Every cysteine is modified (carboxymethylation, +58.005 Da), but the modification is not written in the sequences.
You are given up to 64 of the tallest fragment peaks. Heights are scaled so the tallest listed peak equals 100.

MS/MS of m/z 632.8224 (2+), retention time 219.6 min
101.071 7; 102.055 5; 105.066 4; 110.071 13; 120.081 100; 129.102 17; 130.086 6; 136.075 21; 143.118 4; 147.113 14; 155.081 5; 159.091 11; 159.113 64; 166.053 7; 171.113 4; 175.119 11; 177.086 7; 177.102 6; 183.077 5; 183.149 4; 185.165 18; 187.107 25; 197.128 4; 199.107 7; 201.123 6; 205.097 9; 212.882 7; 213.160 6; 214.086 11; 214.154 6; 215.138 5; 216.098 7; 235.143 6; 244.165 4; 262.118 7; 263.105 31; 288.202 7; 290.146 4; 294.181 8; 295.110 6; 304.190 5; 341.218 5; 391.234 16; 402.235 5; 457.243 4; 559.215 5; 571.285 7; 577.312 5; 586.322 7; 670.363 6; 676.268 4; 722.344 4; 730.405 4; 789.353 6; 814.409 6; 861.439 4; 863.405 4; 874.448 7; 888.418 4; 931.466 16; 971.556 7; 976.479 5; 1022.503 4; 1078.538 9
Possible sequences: {"SVFGGFVNYFK": "confident"}
Mass error: +1.1 ppm
Matched intensity: 49%
Cleavages seen: 7 of 10
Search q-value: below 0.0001
Protein: Synaptosomal-associated protein 29 (SNAP29, F7I0S8)
Location: 114-124
Residues the ladder does not order: S1-V2, G5-V7
Peak labels:
120.081,Imm-F
159.113,a2
187.107,b2
136.075,Imm-Y
129.102,y1-H2O
931.466,y8
147.113,y1
205.097,FG internal
1078.538,y9
294.181,y2
571.285,y4
874.448,y7
262.118,FGG internal
130.086,y1-NH3
177.102,FG-CO internal
457.243,y3

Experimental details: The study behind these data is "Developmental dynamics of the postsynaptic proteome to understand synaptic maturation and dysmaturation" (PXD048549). Organisms in this study: Callithrix jacchus and Mus musculus. Digestion of the proteins employed trypsin. The peptide ions were fragmented by HCD; the mass spectrometer was Q Exactive HF-X.